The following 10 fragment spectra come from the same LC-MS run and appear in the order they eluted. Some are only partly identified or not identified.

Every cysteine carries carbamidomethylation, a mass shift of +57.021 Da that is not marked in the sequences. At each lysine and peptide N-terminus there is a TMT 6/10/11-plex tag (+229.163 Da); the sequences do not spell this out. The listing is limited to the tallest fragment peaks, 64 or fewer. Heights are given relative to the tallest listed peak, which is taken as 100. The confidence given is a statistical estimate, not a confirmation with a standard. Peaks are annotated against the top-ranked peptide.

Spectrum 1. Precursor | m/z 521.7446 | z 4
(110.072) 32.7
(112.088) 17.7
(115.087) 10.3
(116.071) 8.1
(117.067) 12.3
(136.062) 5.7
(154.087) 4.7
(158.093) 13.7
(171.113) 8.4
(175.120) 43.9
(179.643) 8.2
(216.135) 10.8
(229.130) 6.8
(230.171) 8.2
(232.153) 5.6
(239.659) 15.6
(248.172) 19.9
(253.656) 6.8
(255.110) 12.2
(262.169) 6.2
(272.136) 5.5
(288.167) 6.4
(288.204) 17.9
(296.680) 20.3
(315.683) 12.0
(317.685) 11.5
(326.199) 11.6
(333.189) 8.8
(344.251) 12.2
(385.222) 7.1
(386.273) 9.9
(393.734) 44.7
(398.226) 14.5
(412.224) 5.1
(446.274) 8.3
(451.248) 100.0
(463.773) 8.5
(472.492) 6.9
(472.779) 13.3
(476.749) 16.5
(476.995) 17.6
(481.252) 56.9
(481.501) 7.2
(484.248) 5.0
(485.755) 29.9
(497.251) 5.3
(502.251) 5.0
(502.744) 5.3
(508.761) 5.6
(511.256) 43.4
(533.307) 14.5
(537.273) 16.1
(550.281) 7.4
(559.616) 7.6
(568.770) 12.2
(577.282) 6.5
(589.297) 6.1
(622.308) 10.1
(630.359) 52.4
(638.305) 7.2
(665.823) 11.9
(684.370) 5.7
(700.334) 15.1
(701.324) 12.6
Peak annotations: 175.120 = y1 +R | 333.189 = y3 +SA | 446.274 = y4 +I | 533.307 = y5 +S | 630.359 = y6 +P | 315.683 = y6++ | 393.734 = y7++ +R | 451.248 = y8++ +D | 508.761 = y9++ +D | 386.273 = b1 +R | 262.169 = b2++ +H | 158.093 = y1-NH3 | 229.130 = y2-NH3 | 385.222 = y7-NH3++ | 253.656 = b2-NH3++ | 296.680 = b3-H3PO4++ | 412.224 = b6-H3PO4++ | 497.251 = precursor-H3PO4++++ | 272.136 = internal-DR | 110.072 = H immonium | 112.088 = R-NH3 immonium | 230.171 = tag ion
Leading candidate: RHS[Phospho]SGSM[Oxidation]DDRPSISAR
Estimated confidence: 80%
Other candidates: RHSSGS[Phospho]M[Oxidation]DDRPSISAR - 10%; RHSS[Phospho]GSM[Oxidation]DDRPSISAR - 10%
The fragments leave the site open.
From protein: Small G protein signaling modulator 1 (Sgsm1, Q8BPQ7)

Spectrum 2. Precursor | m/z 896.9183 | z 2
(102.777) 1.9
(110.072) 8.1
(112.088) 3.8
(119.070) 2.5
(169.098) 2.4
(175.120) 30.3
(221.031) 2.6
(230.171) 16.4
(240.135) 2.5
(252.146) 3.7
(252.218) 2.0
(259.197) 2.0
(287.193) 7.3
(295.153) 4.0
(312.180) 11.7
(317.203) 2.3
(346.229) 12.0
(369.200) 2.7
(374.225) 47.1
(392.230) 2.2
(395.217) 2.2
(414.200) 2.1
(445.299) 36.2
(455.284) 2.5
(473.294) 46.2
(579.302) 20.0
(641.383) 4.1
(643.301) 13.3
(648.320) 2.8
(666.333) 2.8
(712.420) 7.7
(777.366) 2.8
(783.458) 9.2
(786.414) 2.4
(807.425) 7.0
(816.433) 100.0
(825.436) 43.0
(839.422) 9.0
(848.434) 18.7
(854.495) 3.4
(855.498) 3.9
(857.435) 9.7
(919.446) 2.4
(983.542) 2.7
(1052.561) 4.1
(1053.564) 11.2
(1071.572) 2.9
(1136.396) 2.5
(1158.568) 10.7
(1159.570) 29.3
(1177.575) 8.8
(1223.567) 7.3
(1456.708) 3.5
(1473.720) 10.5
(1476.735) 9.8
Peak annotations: 175.120 = y1 +R | 312.180 = y2 +H | 643.301 = y5 +PSM[Oxidation] | 287.193 = b1 +G | 374.225 = b2 +S | 473.294 = b3 +V | 641.383 = b5 +PA | 712.420 = b6 +A | 783.458 = b7 +A | 854.495 = b8 +A | 983.542 = b9 +E | 295.153 = y2-NH3 | 395.217 = y3-CH4SO | 579.302 = y5-CH4SO | 455.284 = b3-H2O | 1052.561 = b10-H3PO4 | 259.197 = a1 | 346.229 = a2 | 445.299 = a3 | 169.098 = internal-PA | 240.135 = internal-PAA | 110.072 = H immonium | 112.088 = R-NH3 immonium | 230.171 = tag ion
Leading candidate: GSVPAAAAES[Phospho]PSM[Oxidation]HR
Estimated confidence: 99%
Mass error: +2.4 ppm | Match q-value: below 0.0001 | From protein: Protein piccolo (Pclo, Q9QYX7)

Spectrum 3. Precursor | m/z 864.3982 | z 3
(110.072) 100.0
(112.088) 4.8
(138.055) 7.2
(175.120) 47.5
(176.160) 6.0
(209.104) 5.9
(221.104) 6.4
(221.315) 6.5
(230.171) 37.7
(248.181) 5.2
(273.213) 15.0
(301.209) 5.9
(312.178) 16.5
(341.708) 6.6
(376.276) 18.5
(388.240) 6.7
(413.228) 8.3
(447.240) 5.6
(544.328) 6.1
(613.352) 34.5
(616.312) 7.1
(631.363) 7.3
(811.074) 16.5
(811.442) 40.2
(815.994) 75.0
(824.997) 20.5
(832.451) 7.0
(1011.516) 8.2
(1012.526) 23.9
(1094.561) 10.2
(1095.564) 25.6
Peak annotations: 175.120 = y1 +R | 312.178 = y2 +H | 413.228 = y3 +T | 613.352 = y5 +LS | 811.442 = y7 +PT | 1011.516 = y9 +AE | 301.209 = b1 +A | 388.240 = b2 +S | 544.328 = b4 +VG | 631.363 = b5 +S | 1094.561 = y10-CH4SO | 273.213 = a1 | 209.104 = internal-AH | 110.072 = H immonium | 112.088 = R-NH3 immonium | 230.171 = tag ion
Leading candidate: ASVGSPGGS[Phospho]SEAHM[Oxidation]AEPTLSTHR
Estimated confidence: 35%
Other candidates: ASVGSPGGSS[Phospho]EAHM[Oxidation]AEPTLSTHR - 30%; ASVGS[Phospho]PGGSSEAHM[Oxidation]AEPTLSTHR - 20%
The fragments leave the site open.
From protein: Signal-induced proliferation-associated 1-like protein 3 (Sipa1l3, G3X9J0)

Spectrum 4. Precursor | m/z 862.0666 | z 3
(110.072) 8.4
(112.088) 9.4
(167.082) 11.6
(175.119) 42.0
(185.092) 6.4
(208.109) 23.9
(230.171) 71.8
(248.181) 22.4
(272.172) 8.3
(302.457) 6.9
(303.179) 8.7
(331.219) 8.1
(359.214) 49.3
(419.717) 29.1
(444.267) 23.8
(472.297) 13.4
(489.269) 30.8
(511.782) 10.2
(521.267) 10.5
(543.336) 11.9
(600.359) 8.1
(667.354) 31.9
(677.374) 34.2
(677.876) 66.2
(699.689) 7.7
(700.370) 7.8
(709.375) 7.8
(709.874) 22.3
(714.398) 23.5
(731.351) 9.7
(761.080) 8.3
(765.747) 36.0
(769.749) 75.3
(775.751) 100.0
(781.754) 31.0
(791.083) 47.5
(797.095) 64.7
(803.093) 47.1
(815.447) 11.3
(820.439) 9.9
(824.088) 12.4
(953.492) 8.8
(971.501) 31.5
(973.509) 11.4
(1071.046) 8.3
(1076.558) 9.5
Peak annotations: 175.119 = y1 +R | 303.179 = y2 +Q | 731.351 = y6 | 521.267 = y9++ +PGR | 359.214 = b1 +E | 472.297 = b2 +L | 543.336 = b3 +A | 600.359 = b4 +G | 714.398 = b5 +N | 815.447 = b6 +T | 667.354 = y6-CH4SO | 489.269 = y9-CH4SO++ | 709.375 = y13-H3PO4++ | 971.501 = b8-H3PO4 | 331.219 = a1 | 112.088 = R-NH3 immonium | 230.171 = tag ion
Leading candidate: ELAGNTSS[Phospho]PPLS[Phospho]PGRPSPM[Oxidation]QR
Estimated confidence: 65%
Other candidates: ELAGNTS[Phospho]SPPLS[Phospho]PGRPSPM[Oxidation]QR - 25%
The fragments leave the site open.
From protein: BCL11 transcription factor A (Bcl11a, Q9QYE3)

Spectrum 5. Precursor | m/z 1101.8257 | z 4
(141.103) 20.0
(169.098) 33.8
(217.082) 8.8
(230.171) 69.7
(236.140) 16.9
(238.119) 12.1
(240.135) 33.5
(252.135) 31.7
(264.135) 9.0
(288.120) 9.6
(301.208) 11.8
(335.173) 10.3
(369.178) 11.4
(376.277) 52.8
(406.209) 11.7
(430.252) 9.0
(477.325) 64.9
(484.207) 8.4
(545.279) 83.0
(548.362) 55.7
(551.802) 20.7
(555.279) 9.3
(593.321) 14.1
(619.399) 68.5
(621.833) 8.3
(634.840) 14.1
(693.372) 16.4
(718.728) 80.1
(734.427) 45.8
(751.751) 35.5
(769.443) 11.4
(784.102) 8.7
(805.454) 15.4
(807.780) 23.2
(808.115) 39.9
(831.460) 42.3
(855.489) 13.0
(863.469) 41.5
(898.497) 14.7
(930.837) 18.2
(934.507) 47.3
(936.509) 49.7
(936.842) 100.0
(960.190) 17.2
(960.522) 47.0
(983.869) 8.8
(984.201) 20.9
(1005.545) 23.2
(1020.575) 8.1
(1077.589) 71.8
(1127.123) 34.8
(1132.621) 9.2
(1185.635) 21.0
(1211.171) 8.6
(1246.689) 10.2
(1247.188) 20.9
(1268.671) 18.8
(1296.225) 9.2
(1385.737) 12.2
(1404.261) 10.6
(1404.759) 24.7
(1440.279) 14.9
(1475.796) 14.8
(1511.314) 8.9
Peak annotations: 376.277 = y1 +K | 477.325 = y2 +T | 548.362 = y3 +A | 619.399 = y4 +A | 734.427 = y5 +D | 863.469 = y6 +E | 934.507 = y7 +A | 1005.545 = y8 +A | 551.802 = y9++ +P | 301.208 = b1 +A | 430.252 = b2 +E | 545.279 = b3 +D | 1385.737 = b9 | 693.372 = b9++ | 1077.589 = b14++ | 718.728 = b14+++ | 1127.123 = b15++ +V | 751.751 = b15+++ | 784.102 = b16+++ +P | 1211.171 = b17++ +A | 807.780 = b17+++ | 1246.689 = b18++ +A | 831.460 = b18+++ | 1296.225 = b19++ +V | 1404.261 = b21++ +TD | 936.509 = b21+++ | 960.190 = b22+++ +A | 983.869 = b23+++ +A | 1185.635 = y10-H3PO4 | 593.321 = y10-H3PO4++ | 141.103 = internal-PA-CO | 169.098 = internal-PA | 217.082 = internal-TD | 240.135 = internal-PAA | 288.120 = internal-TDA | 369.178 = internal-PAAE | 484.207 = internal-PAAED | 555.279 = internal-PAAVTD | 769.443 = internal-PKQAD | 230.171 = tag ion | 808.115 = b17+++ isotope | 936.842 = b21+++ isotope | 960.522 = b22+++ isotope | 984.201 = b23+++ isotope | 1247.188 = b18++ isotope | 1404.759 = b21++ isotope
Leading candidate: AEDGPAKEEPKQADVPAAVTDAAATT[Phospho]PAAEDAATK
Estimated confidence: 98%
Mass error: +4.1 ppm | From protein: Neuromodulin (Gap43, P06837)

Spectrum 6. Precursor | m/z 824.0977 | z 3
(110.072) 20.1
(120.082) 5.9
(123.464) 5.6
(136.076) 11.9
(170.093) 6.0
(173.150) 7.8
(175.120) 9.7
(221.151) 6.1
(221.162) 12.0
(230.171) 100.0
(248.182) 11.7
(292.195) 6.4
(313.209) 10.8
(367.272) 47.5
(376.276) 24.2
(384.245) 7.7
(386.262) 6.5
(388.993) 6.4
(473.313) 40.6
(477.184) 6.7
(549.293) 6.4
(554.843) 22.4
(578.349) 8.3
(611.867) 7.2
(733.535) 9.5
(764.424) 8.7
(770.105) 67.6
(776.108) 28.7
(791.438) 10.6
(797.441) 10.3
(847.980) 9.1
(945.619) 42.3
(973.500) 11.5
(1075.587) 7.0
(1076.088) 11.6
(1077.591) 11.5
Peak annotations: 376.276 = y1 +K | 733.535 = y2 +K | 367.272 = y2++ | 945.619 = y4 +PD | 473.313 = y4++ | 554.843 = y5++ +Y | 611.867 = y6++ +N | 549.293 = b3 +M[Oxidation]AT | 384.245 = b2-CH4SO | 791.438 = precursor-H3PO4+++ | 120.082 = F immonium | 136.076 = Y immonium | 230.171 = tag ion
Leading candidate: M[Oxidation]ATFGS[Phospho]AGSINYPDKK
Estimated confidence: 55%
Other candidates: M[Oxidation]ATFGSAGS[Phospho]INYPDKK - 25%; M[Oxidation]AT[Phospho]FGSAGSINYPDKK - 10%
The fragments leave the site open.
From protein: SLIT-ROBO Rho GTPase-activating protein 3 (Srgap3, Q812A2)

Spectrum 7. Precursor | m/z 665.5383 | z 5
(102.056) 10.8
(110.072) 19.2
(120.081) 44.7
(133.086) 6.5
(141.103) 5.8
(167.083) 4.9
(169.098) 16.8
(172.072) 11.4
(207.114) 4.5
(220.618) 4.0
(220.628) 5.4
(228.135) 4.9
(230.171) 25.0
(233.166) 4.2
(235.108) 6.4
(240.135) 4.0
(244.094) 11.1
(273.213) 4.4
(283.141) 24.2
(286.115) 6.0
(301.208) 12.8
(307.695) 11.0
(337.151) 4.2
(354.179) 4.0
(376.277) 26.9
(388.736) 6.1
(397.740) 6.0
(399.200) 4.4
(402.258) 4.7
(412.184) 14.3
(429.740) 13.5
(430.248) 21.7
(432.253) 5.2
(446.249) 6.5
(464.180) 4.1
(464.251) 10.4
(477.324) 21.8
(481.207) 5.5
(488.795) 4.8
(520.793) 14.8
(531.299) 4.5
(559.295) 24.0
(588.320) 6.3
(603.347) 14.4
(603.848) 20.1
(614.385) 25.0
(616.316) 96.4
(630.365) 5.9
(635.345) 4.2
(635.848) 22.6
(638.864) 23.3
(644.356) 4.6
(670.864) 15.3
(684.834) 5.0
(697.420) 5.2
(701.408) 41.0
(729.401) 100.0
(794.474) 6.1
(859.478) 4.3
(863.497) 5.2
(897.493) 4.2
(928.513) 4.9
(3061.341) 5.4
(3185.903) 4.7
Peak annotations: 376.277 = y1 +K | 477.324 = y2 +T | 614.385 = y3 +H | 307.695 = y3++ | 429.740 = y5++ +PM[Oxidation] | 301.208 = b1 +A | 430.248 = b2 +E | 559.295 = b3 +E | 616.316 = b4 +G | 729.401 = b5 +L | 897.493 = b7 +PA | 697.420 = y4-CH4SO | 794.474 = y5-CH4SO | 397.740 = y5-CH4SO++ | 464.251 = y6-H3PO4++ | 520.793 = y7-H3PO4++ | 635.345 = y10-H3PO4++ | 670.864 = y11-H3PO4++ | 273.213 = a1 | 402.258 = a2 | 531.299 = a3 | 588.320 = a4 | 701.408 = a5 | 141.103 = internal-PA-CO | 169.098 = internal-PA | 172.072 = internal-NG | 207.114 = internal-SF-CO | 228.135 = internal-LN | 235.108 = internal-SF | 244.094 = internal-NE | 283.141 = internal-PAN | 286.115 = internal-NGN | 399.200 = internal-LNGN | 412.184 = internal-PANE | 102.056 = E immonium | 110.072 = H immonium | 120.081 = F immonium | 230.171 = tag ion
Leading candidate: AEEGLPANESFLNGNLAGATLS[Phospho]PM[Oxidation]HTK
Estimated confidence: 99%
Mass error: +7.2 ppm | From protein: Cyclin-dependent kinase-like 5 (Cdkl5, Q3UTQ8)

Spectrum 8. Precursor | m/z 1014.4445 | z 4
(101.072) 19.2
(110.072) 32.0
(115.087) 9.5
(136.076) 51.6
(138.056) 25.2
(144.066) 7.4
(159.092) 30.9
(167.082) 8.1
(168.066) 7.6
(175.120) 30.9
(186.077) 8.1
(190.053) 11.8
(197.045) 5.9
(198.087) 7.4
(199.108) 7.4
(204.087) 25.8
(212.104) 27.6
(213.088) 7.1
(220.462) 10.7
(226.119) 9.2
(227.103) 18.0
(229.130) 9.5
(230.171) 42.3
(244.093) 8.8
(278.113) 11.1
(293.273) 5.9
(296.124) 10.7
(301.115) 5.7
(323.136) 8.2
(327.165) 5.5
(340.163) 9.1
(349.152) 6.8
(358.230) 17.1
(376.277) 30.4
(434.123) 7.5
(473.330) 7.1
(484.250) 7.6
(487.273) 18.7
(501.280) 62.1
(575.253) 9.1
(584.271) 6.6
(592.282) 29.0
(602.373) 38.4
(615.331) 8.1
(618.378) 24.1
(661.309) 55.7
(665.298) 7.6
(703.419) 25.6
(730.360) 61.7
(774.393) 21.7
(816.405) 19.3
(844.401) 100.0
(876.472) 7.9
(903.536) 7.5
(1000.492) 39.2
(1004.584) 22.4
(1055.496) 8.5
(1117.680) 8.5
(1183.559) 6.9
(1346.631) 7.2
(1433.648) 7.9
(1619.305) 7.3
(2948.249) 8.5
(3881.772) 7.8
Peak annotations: 175.120 = y1 +R | 501.280 = y4 +PTQ | 661.309 = y5 +C | 774.393 = y6 +L | 1000.492 = y8 +PE | 358.230 = b2 +GA | 487.273 = b3 +E | 615.331 = b4 +Q | 730.360 = b5 +D | 844.401 = b6 +N | 1055.496 = b8 +PN | 1183.559 = b9 +Q | 1346.631 = b10 +Y | 1433.648 = b11 +S | 484.250 = y4-NH3 | 816.405 = a6 | 199.108 = internal-PT | 212.104 = internal-NP | 227.103 = internal-PE | 244.093 = internal-QD | 278.113 = internal-NY | 301.115 = internal-GEN | 327.165 = internal-PTQ | 340.163 = internal-PNQ | 349.152 = internal-NYA | 101.072 = Q immonium | 136.076 = Y immonium | 159.092 = W immonium | 230.171 = tag ion
Leading candidate: GAEQDNPNQYSWGENYAASSGLMSTS[Phospho]PELCPTQR
Estimated confidence: 40%
Other candidates: GAEQDNPNQYSWGENY[Phospho]AASSGLMSTSPELCPTQR - 15%; GAEQDNPNQYSWGENYAASSGLMS[Phospho]TSPELCPTQR - 10%; GAEQDNPNQYSWGENYAASSGLMST[Phospho]SPELCPTQR - 10%
The fragments leave the site open.

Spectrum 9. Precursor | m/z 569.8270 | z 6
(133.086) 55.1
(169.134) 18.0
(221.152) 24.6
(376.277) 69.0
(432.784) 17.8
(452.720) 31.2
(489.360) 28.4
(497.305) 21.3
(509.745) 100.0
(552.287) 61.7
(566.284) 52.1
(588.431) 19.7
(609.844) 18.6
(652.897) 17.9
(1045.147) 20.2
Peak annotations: 376.277 = y1 +K | 489.360 = y2 +I | 588.431 = y3 +V | 452.720 = b6++ | 509.745 = b7++ +N | 566.284 = b8++ +L
Leading candidate: SSNRDDNLPLTEAVRPKT[Phospho]PPVVIK
Estimated confidence: 65%
Other candidates: SSNRDDNLPLT[Phospho]EAVRPKTPPVVIK - 25%
The fragments leave the site open.
From protein: Synapse-associated protein 1 (Syap1, Q9D5V6)

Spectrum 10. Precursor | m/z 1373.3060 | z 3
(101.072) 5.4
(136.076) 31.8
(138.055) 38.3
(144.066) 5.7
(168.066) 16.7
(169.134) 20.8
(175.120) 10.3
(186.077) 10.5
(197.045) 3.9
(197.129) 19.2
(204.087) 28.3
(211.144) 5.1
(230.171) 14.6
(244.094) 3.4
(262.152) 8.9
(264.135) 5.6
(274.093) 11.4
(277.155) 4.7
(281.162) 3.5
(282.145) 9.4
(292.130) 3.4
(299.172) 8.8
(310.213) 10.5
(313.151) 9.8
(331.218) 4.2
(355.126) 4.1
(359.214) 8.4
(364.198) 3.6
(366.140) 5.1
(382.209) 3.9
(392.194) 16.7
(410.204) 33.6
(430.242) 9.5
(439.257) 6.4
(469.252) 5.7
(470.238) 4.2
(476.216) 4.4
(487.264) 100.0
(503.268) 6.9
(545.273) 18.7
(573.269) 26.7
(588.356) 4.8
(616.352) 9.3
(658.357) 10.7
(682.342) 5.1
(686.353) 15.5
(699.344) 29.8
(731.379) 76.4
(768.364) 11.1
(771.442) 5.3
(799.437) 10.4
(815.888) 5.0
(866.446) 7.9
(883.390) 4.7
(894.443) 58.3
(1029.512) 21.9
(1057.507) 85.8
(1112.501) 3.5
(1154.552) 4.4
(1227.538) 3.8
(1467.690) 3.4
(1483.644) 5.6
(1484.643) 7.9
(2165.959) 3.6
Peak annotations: 175.120 = y1 +R | 262.152 = y2 +S | 430.242 = y4 +PA | 487.264 = y5 +G | 699.344 = y7 +PD | 359.214 = b1 +E | 503.268 = b3 +SG | 616.352 = b4 +L | 731.379 = b5 +D | 894.443 = b6 +Y | 1057.507 = b7 +Y | 1154.552 = b8 +P | 469.252 = y5-H2O | 470.238 = y5-NH3 | 768.364 = y8-H3PO4 | 883.390 = y9-H3PO4 | 1112.501 = y11-H3PO4 | 1483.644 = y15-H3PO4 | 331.218 = a1 | 588.356 = a4 | 866.446 = a6 | 1029.512 = a7 | 169.134 = internal-PV-CO | 197.129 = internal-PV | 211.144 = internal-LP | 244.094 = internal-QD | 264.135 = internal-QY-CO | 277.155 = internal-YL | 282.145 = internal-PPS | 292.130 = internal-QY | 310.213 = internal-LPV | 313.151 = internal-PSQ | 410.204 = internal-PPSQ | 439.257 = internal-PVLE | 476.216 = internal-PSQY | 573.269 = internal-PPSQY | 682.342 = internal-PVLEQD | 686.353 = internal-PPSQYL | 101.072 = Q immonium | 136.076 = Y immonium | 230.171 = tag ion | 1484.643 = y15-H3PO4 isotope
Leading candidate: ESGLDYYPPSQYLLPVLEQDGAENTQDS[Phospho]PDGPASR
Estimated confidence: 90%
Mass error: +6.8 ppm | From protein: E3 ubiquitin-protein ligase LRSAM1 (Lrsam1, Q80ZI6)

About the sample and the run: Derived from Mus musculus. Sample conditions: method: TMT labelled, phosphopeptide enrichment, LC-MS/MS. Digestion was done with trypsin. Fragmentation by HCD.